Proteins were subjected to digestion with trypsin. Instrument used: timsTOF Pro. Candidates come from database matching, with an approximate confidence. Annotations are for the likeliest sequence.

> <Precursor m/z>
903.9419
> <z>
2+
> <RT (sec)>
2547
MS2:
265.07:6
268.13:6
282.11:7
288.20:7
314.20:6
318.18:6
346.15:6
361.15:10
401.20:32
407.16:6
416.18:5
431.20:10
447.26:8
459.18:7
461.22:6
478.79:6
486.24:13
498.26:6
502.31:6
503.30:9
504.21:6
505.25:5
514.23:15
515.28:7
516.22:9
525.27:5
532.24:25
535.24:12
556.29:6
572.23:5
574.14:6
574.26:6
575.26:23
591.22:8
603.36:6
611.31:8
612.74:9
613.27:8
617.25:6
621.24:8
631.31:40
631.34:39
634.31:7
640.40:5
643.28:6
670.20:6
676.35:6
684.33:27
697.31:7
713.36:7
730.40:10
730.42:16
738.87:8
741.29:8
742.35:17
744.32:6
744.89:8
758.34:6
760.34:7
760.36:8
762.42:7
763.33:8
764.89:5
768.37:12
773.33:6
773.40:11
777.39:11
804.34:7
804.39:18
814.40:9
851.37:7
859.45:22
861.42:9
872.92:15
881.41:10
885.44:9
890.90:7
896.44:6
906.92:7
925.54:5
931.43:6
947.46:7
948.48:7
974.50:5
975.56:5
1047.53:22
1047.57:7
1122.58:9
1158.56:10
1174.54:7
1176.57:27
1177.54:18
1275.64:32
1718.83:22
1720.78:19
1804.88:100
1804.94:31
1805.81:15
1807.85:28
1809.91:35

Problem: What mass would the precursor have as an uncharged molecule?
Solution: Take the m/z, subtract 1.00728, multiply what remains by 2, and you get 1805.869 Da.

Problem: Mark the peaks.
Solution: 288.20 [y2 +IR], 502.31 [y4 +DV], 631.34 [y5 +E], 730.40 [y6 +V], 859.45 [y7 +E], 1047.53 [y9 +TS], 1176.57 [y10 +E], 1275.64 [y11 +V], 768.37 [y13++ +EM], 401.20 [b4], 532.24 [b5 +M], 631.31 [b6 +V], 760.36 [b7 +E], 861.42 [b8 +T], 514.23 [b5-H2O], 742.35 [b7-H2O], 1158.56 [b11-H2O]

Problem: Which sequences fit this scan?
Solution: TVAEMVETSEVEDVIR
Probability: 99%

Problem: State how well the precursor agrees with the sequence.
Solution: The calculated m/z comes out at 903.9431, for an error of -1.4 ppm.

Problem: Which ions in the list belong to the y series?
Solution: y2, y4, y5, y6, y7, y9, y10, y11 and y13.

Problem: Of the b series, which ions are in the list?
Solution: b4, b5, b6, b7 and b8.

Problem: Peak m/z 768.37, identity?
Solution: Identity of m/z 768.37: y13++ - the last 13 residues (EMVETSEVEDVIR), charge 2+.